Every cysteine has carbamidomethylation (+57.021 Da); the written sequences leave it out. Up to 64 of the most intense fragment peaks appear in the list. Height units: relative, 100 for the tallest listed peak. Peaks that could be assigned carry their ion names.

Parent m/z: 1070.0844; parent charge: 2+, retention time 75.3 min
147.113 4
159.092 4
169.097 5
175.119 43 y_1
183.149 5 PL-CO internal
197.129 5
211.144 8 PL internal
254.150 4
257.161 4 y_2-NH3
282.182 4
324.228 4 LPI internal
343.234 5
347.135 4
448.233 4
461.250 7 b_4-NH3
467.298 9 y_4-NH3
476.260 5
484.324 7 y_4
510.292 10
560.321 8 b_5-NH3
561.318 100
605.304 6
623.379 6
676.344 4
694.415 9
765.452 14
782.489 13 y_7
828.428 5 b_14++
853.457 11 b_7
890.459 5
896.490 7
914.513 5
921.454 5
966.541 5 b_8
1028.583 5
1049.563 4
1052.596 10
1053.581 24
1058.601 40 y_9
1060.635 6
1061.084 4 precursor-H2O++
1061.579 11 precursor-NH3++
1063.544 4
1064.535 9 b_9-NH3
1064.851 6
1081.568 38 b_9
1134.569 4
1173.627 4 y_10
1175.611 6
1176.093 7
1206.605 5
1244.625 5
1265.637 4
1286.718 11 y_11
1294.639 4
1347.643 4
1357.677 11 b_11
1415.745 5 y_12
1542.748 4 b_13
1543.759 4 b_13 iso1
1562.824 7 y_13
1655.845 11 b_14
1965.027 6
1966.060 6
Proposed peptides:
1. [-17.0265]-QPLRVFELDFEANLPIVR (very strong, 99%)
Modifications: cyclisation to pyroglutamate on the N-terminus
Molecular formula: C100H155N25O27
Calculated mass: 2138.1524 Da
Bonds covered: 9 of 17
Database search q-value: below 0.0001
Order taken from the database: Q1-V5, F10-E11, A12-N13, P15-V17

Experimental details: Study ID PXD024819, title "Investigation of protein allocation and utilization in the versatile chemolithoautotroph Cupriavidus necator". Origin (species): Cupriavidus necator H16. Sample conditions: strain: H16 (DSM 428); genome: GCA_000009285.2; material: whole cells; setting: chemostat steady state; medium: minimal medium, ammonium limitation (fructose carbon source); dilution rate: 0.25 per hour. The digest was prepared with trypsin. MS instrument: Q Exactive HF | fragmentation: HCD.